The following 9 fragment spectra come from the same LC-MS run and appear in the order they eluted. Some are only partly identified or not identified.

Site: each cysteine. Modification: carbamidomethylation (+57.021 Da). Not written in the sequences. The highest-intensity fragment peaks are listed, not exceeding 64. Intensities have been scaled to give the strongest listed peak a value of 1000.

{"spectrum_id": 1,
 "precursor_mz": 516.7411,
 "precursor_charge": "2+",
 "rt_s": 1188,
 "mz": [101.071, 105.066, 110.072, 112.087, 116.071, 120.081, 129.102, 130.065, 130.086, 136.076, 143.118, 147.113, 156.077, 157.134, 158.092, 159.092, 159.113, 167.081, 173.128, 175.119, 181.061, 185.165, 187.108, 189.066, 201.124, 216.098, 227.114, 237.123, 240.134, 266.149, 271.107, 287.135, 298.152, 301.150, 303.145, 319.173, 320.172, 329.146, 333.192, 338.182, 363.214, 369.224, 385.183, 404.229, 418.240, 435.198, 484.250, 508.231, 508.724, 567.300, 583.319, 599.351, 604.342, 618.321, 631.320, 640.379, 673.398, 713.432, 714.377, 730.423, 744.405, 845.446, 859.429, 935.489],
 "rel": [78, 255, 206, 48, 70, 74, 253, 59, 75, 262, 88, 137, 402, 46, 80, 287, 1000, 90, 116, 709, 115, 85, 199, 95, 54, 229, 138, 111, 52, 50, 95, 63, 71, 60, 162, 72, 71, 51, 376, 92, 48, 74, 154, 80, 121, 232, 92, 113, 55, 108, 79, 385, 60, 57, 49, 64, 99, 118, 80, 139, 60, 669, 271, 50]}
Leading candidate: unknown
Measured neutral mass: 1031.468 Da
A peptide near this m/z would explain some peaks: YRDPVLDR, 2+, precursor 517.28. Ions: 175.119 y1; 320.172 b2; 435.198 b3; 599.351 y5; 631.320 b5; 714.377 y6; 744.405 b6; 859.429 b7

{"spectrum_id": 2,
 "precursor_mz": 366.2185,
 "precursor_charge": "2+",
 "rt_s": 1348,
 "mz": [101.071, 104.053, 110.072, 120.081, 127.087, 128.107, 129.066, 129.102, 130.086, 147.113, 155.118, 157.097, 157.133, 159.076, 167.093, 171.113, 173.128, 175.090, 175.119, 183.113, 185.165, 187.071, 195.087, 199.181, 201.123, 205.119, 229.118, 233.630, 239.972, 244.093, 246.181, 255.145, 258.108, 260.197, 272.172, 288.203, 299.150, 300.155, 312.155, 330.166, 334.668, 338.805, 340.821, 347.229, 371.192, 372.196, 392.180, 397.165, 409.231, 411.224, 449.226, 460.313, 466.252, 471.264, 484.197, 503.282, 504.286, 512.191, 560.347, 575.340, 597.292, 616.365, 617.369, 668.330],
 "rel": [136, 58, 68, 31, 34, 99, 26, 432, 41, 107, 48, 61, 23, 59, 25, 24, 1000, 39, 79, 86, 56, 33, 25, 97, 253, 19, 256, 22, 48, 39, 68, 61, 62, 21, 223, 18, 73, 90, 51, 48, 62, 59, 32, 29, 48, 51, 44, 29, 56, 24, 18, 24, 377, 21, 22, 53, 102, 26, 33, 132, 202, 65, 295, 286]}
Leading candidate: GVDLTVK
Certainty: 0.80
Alternative assignments: anything else (0.20)
Measured neutral mass: 730.422 Da
Assigned peaks: 129.102 a2; 130.086 y1-NH3; 147.113 y1; 157.097 b2; 246.181 y2; 347.229 y3; 460.313 y4; 575.340 y5
Further peaks fit a co-eluting peptide: TVLDAMGHPR, 3+, precursor 366.19. Ions: 175.119 y1; 201.123 b2; 272.172 y2; 409.231 y3; 466.252 y4; 597.292 y5; 668.330 y6

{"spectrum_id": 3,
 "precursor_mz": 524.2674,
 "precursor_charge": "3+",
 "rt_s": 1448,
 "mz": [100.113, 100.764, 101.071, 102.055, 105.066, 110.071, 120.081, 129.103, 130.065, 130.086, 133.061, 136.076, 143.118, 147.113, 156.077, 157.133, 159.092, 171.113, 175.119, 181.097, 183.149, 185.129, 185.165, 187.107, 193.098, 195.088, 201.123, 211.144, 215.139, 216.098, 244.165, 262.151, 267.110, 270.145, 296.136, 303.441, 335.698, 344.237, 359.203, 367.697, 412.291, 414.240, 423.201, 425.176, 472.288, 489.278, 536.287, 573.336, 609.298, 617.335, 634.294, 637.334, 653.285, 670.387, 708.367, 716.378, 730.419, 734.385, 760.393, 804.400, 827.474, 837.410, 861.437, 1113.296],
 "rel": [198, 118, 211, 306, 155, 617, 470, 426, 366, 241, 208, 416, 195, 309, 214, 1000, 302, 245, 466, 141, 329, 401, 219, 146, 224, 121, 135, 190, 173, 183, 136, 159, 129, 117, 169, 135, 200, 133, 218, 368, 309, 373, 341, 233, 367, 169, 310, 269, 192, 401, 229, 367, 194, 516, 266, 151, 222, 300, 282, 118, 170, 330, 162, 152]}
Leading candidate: ALTGHEVEPTLTM[Oxidation]R
Certainty: 0.98
Modified residues: oxidation on M13
Formula: C66H111N19O23S
Taxon: Mycobacterium tuberculosis
Measured neutral mass: 1569.780 Da
Assigned peaks: 102.055 immonium E; 110.071 immonium H; 157.133 a2; 175.119 y1; 185.129 b2; 296.136 int(TGH); 335.698 y6-CH4SO++; 359.203 y3-CH4SO; 367.697 y6++; 423.201 y3; 425.176 int(TGHE); 472.288 y4-CH4SO; 536.287 y4; 573.336 y5-CH4SO; 609.298 b6; 637.334 y5; 670.387 y6-CH4SO; 708.367 b7; 716.378 y6-H2O; 734.385 y6; 837.410 b8
Further peaks fit a co-eluting peptide: GYPLQAAATR, 2+, precursor 524.28. Ions: 489.278 y5; 617.335 y6; 730.419 y7; 827.474 y8

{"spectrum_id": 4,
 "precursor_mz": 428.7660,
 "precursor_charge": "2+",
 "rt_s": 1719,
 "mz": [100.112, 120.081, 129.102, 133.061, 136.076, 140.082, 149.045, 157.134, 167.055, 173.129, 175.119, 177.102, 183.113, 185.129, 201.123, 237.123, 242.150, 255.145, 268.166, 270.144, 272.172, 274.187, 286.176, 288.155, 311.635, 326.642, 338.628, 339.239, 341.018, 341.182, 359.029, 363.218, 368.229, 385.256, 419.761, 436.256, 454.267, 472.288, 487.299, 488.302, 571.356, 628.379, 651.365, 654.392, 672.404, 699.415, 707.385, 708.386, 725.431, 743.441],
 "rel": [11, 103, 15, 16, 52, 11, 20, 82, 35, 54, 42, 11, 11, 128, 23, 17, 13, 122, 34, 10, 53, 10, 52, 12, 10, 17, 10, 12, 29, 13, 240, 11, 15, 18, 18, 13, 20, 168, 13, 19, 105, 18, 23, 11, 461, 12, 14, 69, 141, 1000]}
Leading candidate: unidentified
Measured neutral mass: 855.517 Da

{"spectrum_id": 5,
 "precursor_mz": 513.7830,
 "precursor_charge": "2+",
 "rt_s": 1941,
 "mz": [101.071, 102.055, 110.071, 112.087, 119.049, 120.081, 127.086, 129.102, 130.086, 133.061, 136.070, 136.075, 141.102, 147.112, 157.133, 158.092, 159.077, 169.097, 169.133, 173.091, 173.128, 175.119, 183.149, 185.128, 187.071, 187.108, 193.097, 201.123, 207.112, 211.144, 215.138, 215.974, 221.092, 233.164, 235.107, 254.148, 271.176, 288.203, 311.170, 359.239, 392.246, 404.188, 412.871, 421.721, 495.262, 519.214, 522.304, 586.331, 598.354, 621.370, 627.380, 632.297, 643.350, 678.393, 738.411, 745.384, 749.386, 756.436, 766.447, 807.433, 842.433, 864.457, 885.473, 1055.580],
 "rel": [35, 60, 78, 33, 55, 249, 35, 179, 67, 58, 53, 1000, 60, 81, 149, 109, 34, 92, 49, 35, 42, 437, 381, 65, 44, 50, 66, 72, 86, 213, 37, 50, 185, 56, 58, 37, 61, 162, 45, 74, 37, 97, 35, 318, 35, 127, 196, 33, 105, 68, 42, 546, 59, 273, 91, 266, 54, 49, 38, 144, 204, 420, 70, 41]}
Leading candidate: LAPLLDNDR
Certainty: 0.95
Modified residues: none
Formula: C44H75N13O15
Taxon: Mycobacterium tuberculosis
Measured neutral mass: 1025.551 Da
Assigned peaks: 112.087 immonium R-NH3; 157.133 a2; 158.092 y1-NH3; 175.119 y1; 185.128 b2; 404.188 y3; 421.721 y7++; 519.214 y4; 632.297 y5; 745.384 y6; 842.433 y7
Further peaks fit a co-eluting peptide: LSALGPGGLSR, 2+, precursor 514.30. Ions: 201.123 b2; 586.331 y6; 643.350 y7; 756.436 y8; 766.447 b9

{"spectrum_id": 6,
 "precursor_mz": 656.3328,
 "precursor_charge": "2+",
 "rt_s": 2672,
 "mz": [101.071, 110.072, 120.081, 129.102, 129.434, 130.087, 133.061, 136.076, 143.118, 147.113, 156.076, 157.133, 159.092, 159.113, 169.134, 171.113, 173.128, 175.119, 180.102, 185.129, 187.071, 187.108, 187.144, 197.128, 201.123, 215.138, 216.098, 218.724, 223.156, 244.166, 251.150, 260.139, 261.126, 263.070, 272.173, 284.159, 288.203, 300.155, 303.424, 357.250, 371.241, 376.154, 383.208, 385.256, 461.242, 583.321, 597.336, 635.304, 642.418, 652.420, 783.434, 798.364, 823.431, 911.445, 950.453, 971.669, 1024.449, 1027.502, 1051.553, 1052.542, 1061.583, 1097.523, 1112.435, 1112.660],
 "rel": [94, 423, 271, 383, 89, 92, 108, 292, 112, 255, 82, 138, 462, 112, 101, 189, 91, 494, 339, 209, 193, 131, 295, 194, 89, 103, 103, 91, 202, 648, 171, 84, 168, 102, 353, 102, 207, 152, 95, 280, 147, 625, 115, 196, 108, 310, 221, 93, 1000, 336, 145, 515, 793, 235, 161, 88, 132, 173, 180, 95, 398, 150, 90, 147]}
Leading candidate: LM[Oxidation]DLPEPDLPR
Certainty: 0.90
Modified residues: oxidation on M2
Formula: C57H94N14O19S
Taxon: Mycobacterium tuberculosis
Measured neutral mass: 1310.651 Da
Assigned peaks: 175.119 y1; 197.128 b2-CH4SO; 261.126 b2; 272.173 y2; 376.154 b3; 385.256 y3; 597.336 y5; 823.431 y7
Further peaks fit a co-eluting peptide: ITWLYDNTTGK, 2+, precursor 656.34. Ions: 147.113 y1; 215.138 b2; 635.304 y6; 798.364 y7; 911.445 y8; 1097.523 y9

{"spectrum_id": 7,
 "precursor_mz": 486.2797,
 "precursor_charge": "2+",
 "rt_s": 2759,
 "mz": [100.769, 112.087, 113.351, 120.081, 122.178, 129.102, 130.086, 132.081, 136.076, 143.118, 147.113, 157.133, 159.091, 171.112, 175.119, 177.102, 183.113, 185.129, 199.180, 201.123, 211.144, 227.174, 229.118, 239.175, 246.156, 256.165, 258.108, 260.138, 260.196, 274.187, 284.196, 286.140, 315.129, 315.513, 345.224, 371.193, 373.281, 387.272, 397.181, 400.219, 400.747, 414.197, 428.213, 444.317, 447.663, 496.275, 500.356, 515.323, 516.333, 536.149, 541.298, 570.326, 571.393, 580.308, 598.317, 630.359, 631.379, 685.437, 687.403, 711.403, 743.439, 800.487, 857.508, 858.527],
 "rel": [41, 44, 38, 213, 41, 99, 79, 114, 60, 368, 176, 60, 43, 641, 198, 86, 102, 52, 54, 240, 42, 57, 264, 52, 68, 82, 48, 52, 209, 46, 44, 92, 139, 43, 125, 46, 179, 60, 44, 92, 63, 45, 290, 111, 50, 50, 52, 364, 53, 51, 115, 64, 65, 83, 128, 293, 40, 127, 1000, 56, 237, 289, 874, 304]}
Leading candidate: LDLDGIVAR
Certainty: 0.90
Modified residues: none
Formula: C42H74N12O14
Taxon: Mycobacterium tuberculosis
Measured neutral mass: 970.545 Da
Assigned peaks: 112.087 immonium R-NH3; 175.119 y1; 201.123 a2; 229.118 b2; 246.156 y2; 345.224 y3; 630.359 y6; 743.439 y7

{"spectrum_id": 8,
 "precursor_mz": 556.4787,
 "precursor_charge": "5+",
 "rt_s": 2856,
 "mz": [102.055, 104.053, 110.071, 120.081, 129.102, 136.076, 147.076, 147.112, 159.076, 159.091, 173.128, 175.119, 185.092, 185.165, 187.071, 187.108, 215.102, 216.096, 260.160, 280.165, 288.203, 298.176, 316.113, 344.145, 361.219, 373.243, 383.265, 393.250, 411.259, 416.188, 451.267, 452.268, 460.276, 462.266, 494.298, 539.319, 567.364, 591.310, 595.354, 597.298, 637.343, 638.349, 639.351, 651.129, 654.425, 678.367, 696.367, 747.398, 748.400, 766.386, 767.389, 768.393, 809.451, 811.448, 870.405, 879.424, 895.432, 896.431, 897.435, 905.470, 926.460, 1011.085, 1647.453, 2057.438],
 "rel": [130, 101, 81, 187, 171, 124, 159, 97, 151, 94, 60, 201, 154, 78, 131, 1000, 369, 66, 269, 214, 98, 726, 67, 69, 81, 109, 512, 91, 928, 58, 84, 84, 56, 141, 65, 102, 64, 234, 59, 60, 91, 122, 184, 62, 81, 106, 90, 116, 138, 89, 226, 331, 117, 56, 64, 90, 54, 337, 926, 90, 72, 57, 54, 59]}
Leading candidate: no peptide assigned
Measured neutral mass: 2777.357 Da
A peptide near this m/z would explain some peaks: DVEEWYIR, 2+, precursor 555.27. Ions: 175.119 y1; 215.102 b2; 288.203 y2; 344.145 b3; 451.267 y3; 637.343 y4; 766.386 y5; 895.432 y6

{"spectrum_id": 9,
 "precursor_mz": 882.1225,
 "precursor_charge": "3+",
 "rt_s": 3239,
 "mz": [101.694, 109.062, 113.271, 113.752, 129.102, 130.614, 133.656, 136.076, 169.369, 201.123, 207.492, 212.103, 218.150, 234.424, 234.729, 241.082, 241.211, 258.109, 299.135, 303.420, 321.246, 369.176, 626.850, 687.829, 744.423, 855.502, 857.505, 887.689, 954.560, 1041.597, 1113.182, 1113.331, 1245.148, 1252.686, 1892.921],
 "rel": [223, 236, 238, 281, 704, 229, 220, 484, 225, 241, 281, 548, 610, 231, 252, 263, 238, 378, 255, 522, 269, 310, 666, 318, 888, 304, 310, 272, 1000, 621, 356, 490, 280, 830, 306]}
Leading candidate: QEGVSDGKLEVYSPNSPLGGALIDAK
Certainty: 0.90
Modified residues: none
Formula: C115H186N30O41
Taxon: Mycobacterium tuberculosis
Measured neutral mass: 2643.346 Da
Assigned peaks: 129.102 y1-H2O; 136.076 immonium Y; 201.123 y2-NH3; 212.103 int(PN); 218.150 y2; 241.082 b2-NH3; 258.109 b2; 299.135 int(SPN); 626.850 y13++; 687.829 b13-H2O++; 744.423 y8; 857.505 y9; 954.560 y10; 1041.597 y11; 1252.686 y13

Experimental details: Species in the dataset: Homo sapiens and Mycobacterium tuberculosis H37Rv. Proof-of-concept study testing whether pulmonary tuberculosis can be diagnosed from exhaled breath condensate (EBC) by detecting Mycobacterium tuberculosis lipids, lipoarabinomannan and proteins. Label-free proteomics compared individual EBCs from smear-positive adult TB patients and culture- or smear-positive children with healthy adults, healthy children and adults with bacterial pneumonia, and followed some children during anti-TB treatment. Recorded for this sample: material: exhaled breath condensate; extract: total protein, trypsin digest. Digestion protease: trypsin. These spectra were measured on Q Exactive HF-X.